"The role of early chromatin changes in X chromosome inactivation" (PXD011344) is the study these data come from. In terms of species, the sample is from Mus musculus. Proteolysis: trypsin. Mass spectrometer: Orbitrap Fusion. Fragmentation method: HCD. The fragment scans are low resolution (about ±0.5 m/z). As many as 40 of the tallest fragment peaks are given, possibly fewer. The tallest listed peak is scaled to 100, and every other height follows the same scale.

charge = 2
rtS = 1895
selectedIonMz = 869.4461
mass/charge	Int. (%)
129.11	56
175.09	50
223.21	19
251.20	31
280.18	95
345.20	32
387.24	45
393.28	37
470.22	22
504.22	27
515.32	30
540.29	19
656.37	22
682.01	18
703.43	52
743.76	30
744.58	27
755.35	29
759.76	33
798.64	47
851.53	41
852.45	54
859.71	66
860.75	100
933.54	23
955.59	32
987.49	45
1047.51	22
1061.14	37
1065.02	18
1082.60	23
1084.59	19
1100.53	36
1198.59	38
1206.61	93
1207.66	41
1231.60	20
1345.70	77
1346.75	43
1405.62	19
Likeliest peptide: AAHIFNESLVCHQIR (99%)
Calculated mass: 1736.8781 Da
From protein: Unconventional myosin-Ib (Myo1b, P46735)
Taxon: Mus musculus
Precursor neutral mass: 1736.878 Da
Fragment assignments: 175.09 is y1, 280.18 is b3, 393.28 is b4, 540.29 is b5, 656.37 is y5, 755.35 is y6, 798.64 is y13²⁺, 852.45 is b8-H2O, 860.75 is prec-H2O²⁺, 955.59 is y8, 1082.60 is b10, 1084.59 is y9, 1198.59 is y10, 1345.70 is y11, 1346.75 is y11 M+1